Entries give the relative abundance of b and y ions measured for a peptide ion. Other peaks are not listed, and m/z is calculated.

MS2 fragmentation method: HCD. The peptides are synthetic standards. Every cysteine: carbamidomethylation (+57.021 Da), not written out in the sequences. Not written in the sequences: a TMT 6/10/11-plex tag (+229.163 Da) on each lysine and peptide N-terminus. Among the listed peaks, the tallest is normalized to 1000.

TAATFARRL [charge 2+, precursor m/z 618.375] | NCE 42
288.20 : 636 y2+
331.22 : 606 b1+
402.26 : 424 b2+
444.30 : 61 y3+
453.27 : 61 y8++
473.29 : 455 b3+
474.78 : 364 b7++
552.83 : 1000 b8++
574.34 : 788 b4+
721.41 : 576 b5+
763.46 : 91 y6+
792.45 : 545 b6+
834.49 : 121 y7+
948.55 : 455 b7+

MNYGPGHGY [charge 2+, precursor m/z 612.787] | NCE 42
182.08 : 30 y1+
239.10 : 20 y2+
361.21 : 210 b1+
376.16 : 110 y3+
433.18 : 10 y4+
475.25 : 670 b2+
522.25 : 10 b8++
530.24 : 30 y5+
587.26 : 10 y6+
638.32 : 320 b3+
695.34 : 1000 b4+
792.39 : 130 b5+
849.41 : 500 b6+

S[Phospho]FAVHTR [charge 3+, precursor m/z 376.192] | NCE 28
175.12 : 440 y1+
207.12 : 820 y3++
256.65 : 120 y4++
276.17 : 450 y2+
292.17 : 40 y5++
365.70 : 40 y6++
397.17 : 100 b1+
413.23 : 1000 y3+
512.29 : 300 y4+
544.24 : 130 b2+
583.33 : 80 y5+
615.27 : 390 b3+
714.34 : 90 b4+

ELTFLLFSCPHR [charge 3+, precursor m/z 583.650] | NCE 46
175.12 : 500 y1+
205.12 : 20 y3++
312.18 : 50 y2+
359.21 : 460 b1+
409.23 : 270 y3+
472.30 : 470 b2+
569.26 : 80 y4+
573.34 : 1000 b3+
656.29 : 320 y5+
720.41 : 670 b4+
803.36 : 280 y6+
833.50 : 250 b5+
916.45 : 120 y7+
946.58 : 30 b6+

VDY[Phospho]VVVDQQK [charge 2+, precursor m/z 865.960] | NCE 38
329.24 : 1000 b1+
376.28 : 770 y1+
444.27 : 530 b2+
504.33 : 130 y2+
632.39 : 340 y3+
687.30 : 170 b3+
747.42 : 180 y4+
786.36 : 210 b4+
846.49 : 130 y5+
885.43 : 170 b5+
945.56 : 80 y6+
984.50 : 80 b6+
1044.63 : 30 y7+
1099.53 : 140 b7+
1287.65 : 20 y8+
1355.64 : 20 b9+
1402.68 : 50 y9+

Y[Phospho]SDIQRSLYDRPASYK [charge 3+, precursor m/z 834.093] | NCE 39
376.28 : 370 y1+
397.73 : 40 y5++
473.20 : 180 b1+
475.78 : 1000 y6++
533.30 : 80 y7++
536.75 : 70 b6++
539.34 : 160 y2+
560.23 : 60 b2+
614.83 : 80 y8++
626.37 : 240 y3+
636.81 : 30 b8++
671.37 : 90 y9++
675.26 : 850 b3+
697.41 : 120 y4+
714.89 : 220 y10++
718.34 : 60 b9++
775.86 : 310 b10++
788.34 : 100 b4+
792.94 : 120 y11++
794.46 : 790 y5+
853.91 : 90 b11++
856.97 : 40 y12++
913.51 : 320 y13++
916.40 : 90 b5+
950.56 : 210 y6+
1014.54 : 50 y15++
1072.50 : 50 b6+
1550.71 : 70 b10+

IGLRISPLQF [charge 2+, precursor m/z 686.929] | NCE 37
166.09 : 111 y1+
294.14 : 127 y2+
343.25 : 381 b1+
400.28 : 95 b2+
435.29 : 190 b6++
483.82 : 95 b7++
504.28 : 111 y4+
513.36 : 127 b3+
540.36 : 365 b8++
591.31 : 48 y5+
604.39 : 1000 b9++
669.46 : 127 b4+
860.50 : 95 y7+
869.58 : 143 b6+
1030.60 : 746 y9+
1079.71 : 349 b8+

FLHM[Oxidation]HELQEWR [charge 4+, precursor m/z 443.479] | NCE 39
175.12 : 650 y1+
304.50 : 40 b5+++
314.19 : 350 b3++
347.51 : 70 b6+++
361.20 : 1000 y2+
377.24 : 620 b1+
387.71 : 280 b4++
456.24 : 270 b5++
490.24 : 430 y3+
490.32 : 550 b2+
499.25 : 10 y7++
520.76 : 290 b6++
577.30 : 30 b7++
618.30 : 270 y4+
627.38 : 430 b3+
731.38 : 50 y5+
774.42 : 170 b4+
860.43 : 20 y6+

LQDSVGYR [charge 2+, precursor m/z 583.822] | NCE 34
175.12 : 364 y1+
343.25 : 182 b1+
471.31 : 91 b2+
581.30 : 1000 y5+
586.34 : 818 b3+
673.37 : 182 b4+
772.44 : 182 b5+
824.39 : 182 y7+
829.46 : 273 b6+
992.53 : 91 b7+

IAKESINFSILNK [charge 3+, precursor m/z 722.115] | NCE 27
343.25 : 110 b1+
376.28 : 180 y1+
386.28 : 60 b3++
414.29 : 40 b2+
450.80 : 200 b4++
475.80 : 30 y6++
490.32 : 550 y2+
494.32 : 180 b5++
550.86 : 430 b6++
603.40 : 760 y3+
607.88 : 540 b7++
681.41 : 730 b8++
724.93 : 830 b9++
781.47 : 1000 b10++
803.52 : 420 y5+
838.01 : 710 b11++
876.03 : 50 y11++
895.03 : 160 b12++
911.55 : 280 y12++
950.59 : 180 y6+
1064.63 : 220 y7+
1100.71 : 50 b6+
1177.71 : 20 y8+
1264.75 : 70 y9+